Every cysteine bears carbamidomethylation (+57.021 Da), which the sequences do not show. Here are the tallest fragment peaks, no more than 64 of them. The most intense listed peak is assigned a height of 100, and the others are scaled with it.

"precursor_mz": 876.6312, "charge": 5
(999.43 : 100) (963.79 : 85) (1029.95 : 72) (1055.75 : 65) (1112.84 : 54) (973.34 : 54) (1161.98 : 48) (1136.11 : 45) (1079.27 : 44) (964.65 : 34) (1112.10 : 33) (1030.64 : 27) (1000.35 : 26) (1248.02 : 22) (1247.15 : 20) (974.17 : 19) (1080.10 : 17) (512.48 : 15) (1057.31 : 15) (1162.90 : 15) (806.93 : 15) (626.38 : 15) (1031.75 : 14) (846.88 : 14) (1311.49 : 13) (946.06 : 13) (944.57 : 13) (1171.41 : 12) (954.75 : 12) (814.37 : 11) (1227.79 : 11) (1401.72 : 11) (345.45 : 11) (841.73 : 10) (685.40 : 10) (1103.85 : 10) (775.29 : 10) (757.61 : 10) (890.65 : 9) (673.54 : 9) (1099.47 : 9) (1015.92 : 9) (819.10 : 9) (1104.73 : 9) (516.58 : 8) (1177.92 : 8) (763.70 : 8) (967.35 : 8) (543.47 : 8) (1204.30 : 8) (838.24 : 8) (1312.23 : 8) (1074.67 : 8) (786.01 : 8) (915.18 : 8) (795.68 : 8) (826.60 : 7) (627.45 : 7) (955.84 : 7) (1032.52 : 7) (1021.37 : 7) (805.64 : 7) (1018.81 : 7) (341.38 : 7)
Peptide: SEIAHRFNDLGEENFQGLVLIAFSQYLQQCPFDEHVK [90%]
Modified residues: only the fixed ones
Matched intensity: 46%
Backbone bonds with an ion: 9 of 36
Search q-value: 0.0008
Matched peaks: 512.48: y4, 963.79: y15(2+), 999.43: y16(2+), 1055.75: y17(2+), 1112.10: y18(2+), 1161.98: y19(2+), 685.40: b12(2+), 944.57: b16(2+), 973.34: b17(2+), 1029.95: b18(2+), 1079.27: b19(2+), 757.61: b20(3+), 1227.79: b22(2+), 819.10: b22(3+)

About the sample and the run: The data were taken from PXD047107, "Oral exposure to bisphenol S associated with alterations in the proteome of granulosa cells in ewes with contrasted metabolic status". Sampled organism(s): Ovis aries. Peptides were produced with trypsin as the protease. MS/MS acquired on LTQ Orbitrap Velos. Fragment masses are of low resolution, good to about 0.5 m/z.